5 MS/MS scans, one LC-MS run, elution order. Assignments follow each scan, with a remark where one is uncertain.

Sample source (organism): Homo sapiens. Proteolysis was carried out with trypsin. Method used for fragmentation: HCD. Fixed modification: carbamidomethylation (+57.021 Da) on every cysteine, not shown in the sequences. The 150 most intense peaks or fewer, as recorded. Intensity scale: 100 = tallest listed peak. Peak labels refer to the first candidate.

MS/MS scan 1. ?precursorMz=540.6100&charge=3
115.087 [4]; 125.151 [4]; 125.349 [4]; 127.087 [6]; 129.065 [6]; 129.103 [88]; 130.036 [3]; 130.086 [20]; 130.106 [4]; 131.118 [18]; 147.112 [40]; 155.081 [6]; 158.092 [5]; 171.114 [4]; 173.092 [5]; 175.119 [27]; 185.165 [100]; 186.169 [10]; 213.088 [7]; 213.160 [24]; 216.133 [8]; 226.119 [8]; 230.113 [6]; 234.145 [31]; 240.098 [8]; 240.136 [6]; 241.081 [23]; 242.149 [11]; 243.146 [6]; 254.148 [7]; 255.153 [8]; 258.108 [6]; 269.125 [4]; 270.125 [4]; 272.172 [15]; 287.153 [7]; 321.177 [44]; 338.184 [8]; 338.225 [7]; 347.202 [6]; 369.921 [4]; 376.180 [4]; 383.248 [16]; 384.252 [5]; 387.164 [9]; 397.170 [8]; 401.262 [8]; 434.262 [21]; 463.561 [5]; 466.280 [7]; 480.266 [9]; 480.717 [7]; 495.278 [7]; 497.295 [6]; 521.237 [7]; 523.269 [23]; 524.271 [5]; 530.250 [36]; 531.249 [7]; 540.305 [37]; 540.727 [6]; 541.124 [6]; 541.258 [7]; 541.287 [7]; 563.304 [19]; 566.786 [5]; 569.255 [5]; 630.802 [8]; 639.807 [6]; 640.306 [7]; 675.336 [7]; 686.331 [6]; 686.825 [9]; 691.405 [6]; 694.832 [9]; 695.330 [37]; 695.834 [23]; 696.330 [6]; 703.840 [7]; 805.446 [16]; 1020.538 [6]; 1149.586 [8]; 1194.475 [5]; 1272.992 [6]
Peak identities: 147.11 (y1 +K), 234.15 (y2 +S), 321.18 (y3 +S), 434.26 (y4 +I), 563.30 (y5 +E), 691.41 (y6 +K), 805.45 (y7 +N), 1020.54 (y9 +SQ), 1149.59 (y10 +E), 639.81 (y11 2+ +E), 213.16 (b2 +VL), 129.10 (y1-H2O), 130.09 (y1-NH3), 216.13 (y2-H2O), 566.79 (y10-NH3 2+), 630.80 (y11-H2O 2+), 695.33 (y12-H2O 2+), 185.17 (a2), 243.15 (NK internal), 130.11 (y1-H2O 13C), 186.17 (a2 13C), 640.31 (y11 2+ 13C), 695.83 (y12-H2O 2+ 13C), 696.33 (y12-H2O 2+ 13C2)
Call: VLQ(+0.98)EESQNKEISSK
Match confidence: 0.65
Other candidates: VLQEESQNKEISSK selected as M+1 0.25; VLQEESQ(+0.98)NKEISSK 0.05
Organism: Homo sapiens; Measured neutral mass: 1618.808 Da

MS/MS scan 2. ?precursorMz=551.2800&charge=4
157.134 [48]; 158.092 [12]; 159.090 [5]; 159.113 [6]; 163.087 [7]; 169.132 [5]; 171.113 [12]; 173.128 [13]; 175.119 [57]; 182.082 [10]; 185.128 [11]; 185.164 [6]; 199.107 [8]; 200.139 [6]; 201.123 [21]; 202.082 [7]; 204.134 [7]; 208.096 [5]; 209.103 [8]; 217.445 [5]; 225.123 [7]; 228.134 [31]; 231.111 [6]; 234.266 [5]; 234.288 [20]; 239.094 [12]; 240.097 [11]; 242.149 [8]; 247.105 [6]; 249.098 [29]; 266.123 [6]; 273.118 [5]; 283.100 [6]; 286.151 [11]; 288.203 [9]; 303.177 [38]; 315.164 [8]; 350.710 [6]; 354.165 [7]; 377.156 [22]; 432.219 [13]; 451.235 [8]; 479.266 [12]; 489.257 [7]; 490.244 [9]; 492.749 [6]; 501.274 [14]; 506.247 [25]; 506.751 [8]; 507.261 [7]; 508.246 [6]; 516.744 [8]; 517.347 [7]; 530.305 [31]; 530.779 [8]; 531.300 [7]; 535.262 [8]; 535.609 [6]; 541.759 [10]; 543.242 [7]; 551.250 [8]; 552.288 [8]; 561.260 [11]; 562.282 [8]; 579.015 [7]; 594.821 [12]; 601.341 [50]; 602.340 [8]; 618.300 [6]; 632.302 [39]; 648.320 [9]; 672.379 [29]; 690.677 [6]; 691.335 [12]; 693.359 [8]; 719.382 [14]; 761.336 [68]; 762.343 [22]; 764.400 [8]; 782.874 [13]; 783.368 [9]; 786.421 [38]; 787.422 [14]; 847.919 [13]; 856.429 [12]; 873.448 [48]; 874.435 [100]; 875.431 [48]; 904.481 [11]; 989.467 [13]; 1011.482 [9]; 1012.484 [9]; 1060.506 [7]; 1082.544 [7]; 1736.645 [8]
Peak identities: 175.12 (y1 +R), 303.18 (y3 +GA), 432.22 (y4 +E), 561.26 (y5 +E), 632.30 (y6 +A), 761.34 (y7 +E), 874.44 (y8 +L), 1011.48 (y9 +H), 506.25 (y9 2+), 1082.54 (y10 +A), 541.76 (y10 2+), 847.92 (y15 2+), 242.15 (b2 +LQ), 507.26 (b4 +QH), 158.09 (y1-NH3), 286.15 (y3-NH3), 208.10 (y4-NH3 2+), 543.24 (y5-H2O), 856.43 (y8-H2O), 782.87 (y14-NH3 2+), 225.12 (b2-NH3), 489.26 (b4-H2O), 490.24 (b4-NH3), 508.25 (HIQE internal), 506.75 (y9 2+ 13C), 762.34 (y7 13C), 875.43 (y8 13C), 1012.48 (y9 13C)
Call: LQQHIQELEAHLEAEEGAR selected as M+1
Match confidence: 0.90
Calculated mass: 2200.0873 Da; Organism: Homo sapiens; Measured neutral mass: 2201.091 Da (M+1 peak)

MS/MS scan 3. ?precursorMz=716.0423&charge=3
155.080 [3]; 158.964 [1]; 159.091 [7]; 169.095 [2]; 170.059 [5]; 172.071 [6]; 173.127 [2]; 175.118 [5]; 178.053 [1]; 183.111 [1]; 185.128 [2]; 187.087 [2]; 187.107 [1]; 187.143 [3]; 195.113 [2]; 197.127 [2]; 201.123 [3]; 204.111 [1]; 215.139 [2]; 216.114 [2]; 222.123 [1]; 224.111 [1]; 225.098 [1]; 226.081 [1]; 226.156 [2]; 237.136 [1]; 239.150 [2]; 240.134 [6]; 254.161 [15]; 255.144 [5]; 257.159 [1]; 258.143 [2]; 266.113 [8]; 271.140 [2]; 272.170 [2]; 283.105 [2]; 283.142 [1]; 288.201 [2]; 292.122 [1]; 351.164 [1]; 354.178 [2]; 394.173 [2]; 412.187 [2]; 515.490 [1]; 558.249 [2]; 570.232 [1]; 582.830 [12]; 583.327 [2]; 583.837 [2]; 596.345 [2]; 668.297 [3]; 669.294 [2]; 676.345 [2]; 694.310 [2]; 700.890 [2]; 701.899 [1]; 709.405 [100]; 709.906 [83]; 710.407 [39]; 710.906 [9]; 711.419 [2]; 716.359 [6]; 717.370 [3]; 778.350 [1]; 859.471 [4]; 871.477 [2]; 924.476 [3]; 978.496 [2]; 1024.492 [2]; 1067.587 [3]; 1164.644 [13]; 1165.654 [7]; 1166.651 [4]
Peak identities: 175.12 (y1 +R), 272.17 (y2 +P), 596.35 (y5 +PNL), 871.48 (y7 +QF), 1067.59 (y9 +PV), 1164.64 (y10 +P), 582.83 (y10 2+), 709.41 (y12 2+ +PR), 859.47 (y15 2+ +NAD), 172.07 (b1 +(+43.01)-Q), 254.16 (y2-H2O), 255.14 (y2-NH3), 700.89 (y12-NH3 2+), 283.14 (b2-NH3), 412.19 (b3-NH3), 195.11 (PP internal), 197.13 (PV internal), 240.13 (KE-H2O internal), 258.14 (KE internal), 583.33 (y10 2+ 13C), 709.91 (y12 2+ 13C), 710.41 (y12 2+ 13C2), 710.91 (y12 2+ 13C3), 1165.65 (y10 13C), 1166.65 (y10 13C2)
Call: (+43.01)-QKENADPRPPVQFPNLPR
Match confidence: 0.99
Calculated mass: 2145.1079 Da; Organism: Homo sapiens; Measured neutral mass: 2145.105 Da

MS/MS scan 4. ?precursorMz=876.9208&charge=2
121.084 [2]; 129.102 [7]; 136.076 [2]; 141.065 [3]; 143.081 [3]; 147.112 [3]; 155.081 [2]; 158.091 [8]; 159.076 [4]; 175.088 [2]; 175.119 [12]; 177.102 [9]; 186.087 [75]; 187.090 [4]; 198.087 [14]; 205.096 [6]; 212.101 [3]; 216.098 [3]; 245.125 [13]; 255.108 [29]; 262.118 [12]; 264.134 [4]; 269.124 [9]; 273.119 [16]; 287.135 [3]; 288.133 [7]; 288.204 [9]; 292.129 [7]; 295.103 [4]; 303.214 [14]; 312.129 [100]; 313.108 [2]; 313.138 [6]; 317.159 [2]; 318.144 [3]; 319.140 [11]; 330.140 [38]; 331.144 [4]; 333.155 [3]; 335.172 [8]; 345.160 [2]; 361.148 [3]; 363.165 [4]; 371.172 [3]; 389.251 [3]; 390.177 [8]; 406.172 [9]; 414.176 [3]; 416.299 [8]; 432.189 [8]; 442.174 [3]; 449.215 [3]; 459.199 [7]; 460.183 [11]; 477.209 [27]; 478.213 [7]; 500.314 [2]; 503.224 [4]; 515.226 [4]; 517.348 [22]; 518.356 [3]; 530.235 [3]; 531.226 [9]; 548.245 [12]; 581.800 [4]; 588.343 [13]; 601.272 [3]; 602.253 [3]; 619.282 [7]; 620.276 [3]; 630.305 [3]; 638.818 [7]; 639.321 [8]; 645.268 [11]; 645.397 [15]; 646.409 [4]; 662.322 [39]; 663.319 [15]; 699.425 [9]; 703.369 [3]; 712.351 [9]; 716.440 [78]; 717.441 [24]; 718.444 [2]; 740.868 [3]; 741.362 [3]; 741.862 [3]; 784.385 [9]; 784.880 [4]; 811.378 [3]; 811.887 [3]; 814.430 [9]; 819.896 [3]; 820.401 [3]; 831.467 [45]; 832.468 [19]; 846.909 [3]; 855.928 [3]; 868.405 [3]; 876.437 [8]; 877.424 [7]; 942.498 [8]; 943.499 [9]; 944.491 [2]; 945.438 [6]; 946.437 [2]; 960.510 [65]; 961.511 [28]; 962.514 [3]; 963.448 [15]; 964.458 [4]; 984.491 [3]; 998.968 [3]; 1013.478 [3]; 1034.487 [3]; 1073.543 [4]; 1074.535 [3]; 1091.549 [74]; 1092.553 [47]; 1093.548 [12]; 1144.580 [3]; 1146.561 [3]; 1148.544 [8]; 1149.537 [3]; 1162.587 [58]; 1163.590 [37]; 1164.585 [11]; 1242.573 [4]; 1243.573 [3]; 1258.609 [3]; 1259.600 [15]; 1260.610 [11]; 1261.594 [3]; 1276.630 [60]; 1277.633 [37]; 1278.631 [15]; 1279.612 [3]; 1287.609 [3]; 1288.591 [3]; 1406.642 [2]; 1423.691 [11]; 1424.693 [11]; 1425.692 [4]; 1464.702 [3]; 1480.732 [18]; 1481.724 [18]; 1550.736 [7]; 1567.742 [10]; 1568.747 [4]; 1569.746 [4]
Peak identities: 147.11 (y1 +K), 303.21 (y2 +R), 416.30 (y3 +L), 517.35 (y4 +T), 645.40 (y5 +Q), 716.44 (y6 +A), 831.47 (y7 +D), 960.51 (y8 +E), 1091.55 (y9 +M), 1162.59 (y10 +A), 581.80 (y10 2+), 1276.63 (y11 +N), 638.82 (y11 2+), 1423.69 (y12 +F), 712.35 (y12 2+), 1480.73 (y13 +G), 740.87 (y13 2+), 1567.74 (y14 +S), 784.39 (y14 2+), 819.90 (y15 2+ +A), 186.09 (b2 +(+43.01)-AA), 273.12 (b3 +S), 330.14 (b4 +G), 477.21 (b5 +F), 129.10 (y1-H2O), 500.31 (y4-NH3), 814.43 (y7-NH3), 942.50 (y8-H2O), 1073.54 (y9-H2O), 1144.58 (y10-H2O), 1258.61 (y11-H2O), 1259.60 (y11-NH3), 630.31 (y11-NH3 2+), 1550.74 (y14-NH3), 811.38 (y15-NH3 2+), 255.11 (b3-H2O), 312.13 (b4-H2O), 459.20 (b5-H2O), 645.27 (b7-NH3), 158.09 (a2), 245.13 (a3), 449.22 (a5), 868.41 (p-NH3 2+), 141.07 (AS-H2O internal), 159.08 (AS internal), 177.10 (GF-CO internal), 198.09 (ASG-H2O internal), 205.10 (GF internal), 216.10 (ASG internal), 262.12 (FN internal), 292.13 (SGF internal), 319.14 (GFN internal), 333.16 (FNA internal), 363.17 (ASGF internal), 390.18 (GFNA internal), 406.17 (SGFN internal), 187.09 (b2 13C), 331.14 (b4 13C), 478.21 (b5 13C), 639.32 (y11 2+ 13C), 717.44 (y6 13C), 718.44 (y6 13C2), 784.88 (y14 2+ 13C), 811.89 (y15-NH3 2+ 13C), 820.40 (y15 2+ 13C), 832.47 (y7 13C), 943.50 (y8-H2O 13C), 961.51 (y8 13C), 962.51 (y8 13C2), 1092.55 (y9 13C), 1093.55 (y9 13C2), 1163.59 (y10 13C), 1164.59 (y10 13C2), 1260.61 (y11-NH3 13C), 1277.63 (y11 13C), 1278.63 (y11 13C2), 1424.69 (y12 13C), 1425.69 (y12 13C2), 1481.72 (y13 13C), 1568.75 (y14 13C), 1569.75 (y14 13C2)
Call: (+43.01)-AASGFNAMEDAQTLRK
Match confidence: 0.99
Calculated mass: 1751.8261 Da; Organism: Homo sapiens; Measured neutral mass: 1751.827 Da

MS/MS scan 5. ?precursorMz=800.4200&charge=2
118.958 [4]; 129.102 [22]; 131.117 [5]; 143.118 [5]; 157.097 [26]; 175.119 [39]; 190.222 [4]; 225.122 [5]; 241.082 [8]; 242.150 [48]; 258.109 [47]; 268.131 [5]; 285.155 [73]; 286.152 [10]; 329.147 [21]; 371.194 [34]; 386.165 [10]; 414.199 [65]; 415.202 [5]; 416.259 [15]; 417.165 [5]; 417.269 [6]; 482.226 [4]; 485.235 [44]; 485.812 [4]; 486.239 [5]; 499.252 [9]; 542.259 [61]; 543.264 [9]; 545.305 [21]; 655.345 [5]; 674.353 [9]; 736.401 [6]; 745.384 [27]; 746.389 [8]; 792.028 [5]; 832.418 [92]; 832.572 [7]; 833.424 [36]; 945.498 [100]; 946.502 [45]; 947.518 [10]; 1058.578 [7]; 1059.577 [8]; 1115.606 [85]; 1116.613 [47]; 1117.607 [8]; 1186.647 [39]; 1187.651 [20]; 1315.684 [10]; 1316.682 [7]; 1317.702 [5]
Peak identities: 175.12 (y1 +R), 416.26 (y3 +LQ), 545.31 (y4 +E), 674.35 (y5 +E), 745.38 (y6 +A), 832.42 (y7 +S), 945.50 (y8 +L), 1058.58 (y9 +I), 1115.61 (y10 +G), 1186.65 (y11 +A), 1315.68 (y12 +E), 157.10 (b1 +(+43.01)-L), 285.16 (b2 +Q), 414.20 (b3 +E), 485.24 (b4 +A), 542.26 (b5 +G), 655.35 (b6 +I), 286.15 (y2-NH3), 268.13 (b2-NH3), 129.10 (a1), 242.15 (LQ internal), 258.11 (QE internal), 329.15 (QEA internal), 371.19 (ELQ internal), 386.17 (QEAG internal), 415.20 (b3 13C), 486.24 (b4 13C), 543.26 (b5 13C), 746.39 (y6 13C), 833.42 (y7 13C), 946.50 (y8 13C), 1059.58 (y9 13C), 1116.61 (y10 13C), 1117.61 (y10 13C2), 1187.65 (y11 13C), 1316.68 (y12 13C)
Call: (+43.01)-LQEAGILSAEELQR
Match confidence: 0.99
Calculated mass: 1598.8264 Da; Organism: Homo sapiens; Measured neutral mass: 1598.825 Da